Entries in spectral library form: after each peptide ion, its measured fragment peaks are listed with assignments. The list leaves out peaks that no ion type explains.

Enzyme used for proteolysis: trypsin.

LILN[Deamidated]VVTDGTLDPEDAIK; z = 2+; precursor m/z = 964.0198
1587.772[621] "y15"
1472.744[491] "y14"
1373.678[2876] "y13"
1355.671[380] "y13-H2O"
1274.610[4580] "y12"
1256.598[465] "y12-H2O"
1173.562[1631] "y11"
1058.535[2617] "y10"
1001.515[627] "y9"
900.468[851] "y8"
787.382[1692] "y7"
672.355[10000] "y6"
654.347[377] "y6-H2O"
653.422[473] "b6"
554.354[2014] "b5"
536.345[310] "b5-H2O"
526.359[1119] "a5"
526.250[840] "int(PEDAI)"
455.286[3120] "b4"
446.260[1115] "y4"
441.270[3184] "int(ILN[Deamidated]V)"
427.255[1547] "int(LN[Deamidated]VV)"
413.166[1019] "int(PEDA)"
342.202[1134] "int(ILN[Deamidated])"
342.129[609] "int(DPE)"
340.259[639] "b3"
331.233[628] "y3"
328.186[3364] "int(LN[Deamidated]V)"
314.171[546] "int(N[Deamidated]VV)"
300.191[398] "int(VVT)"
260.197[512] "y2"
229.118[793] "int(LN[Deamidated])"
227.175[4507] "b2"
215.103[480] "int(N[Deamidated]V)"
201.123[638] "int(VT)"
199.180[4160] "a2"
199.145[356] "int(VV)"
187.108[303] "int(N[Deamidated]V-CO)"
147.113[987] "y1"
130.086[399] "y1-NH3"
129.102[584] "y1-H2O"
Match confidence: 99%

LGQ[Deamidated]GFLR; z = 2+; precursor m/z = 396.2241
678.355[10000] "y6"
621.333[2158] "y5"
492.292[3096] "y4"
475.264[280] "y4-NH3"
435.270[272] "y3"
300.154[272] "b3"
288.202[332] "y2"
271.176[381] "y2-NH3"
187.071[274] "int(GQ[Deamidated])"
175.118[2825] "y1"
171.112[1019] "b2"
158.092[218] "y1-NH3"
143.118[986] "a2"
120.081[3650] "imm(F)"
Match confidence: 99%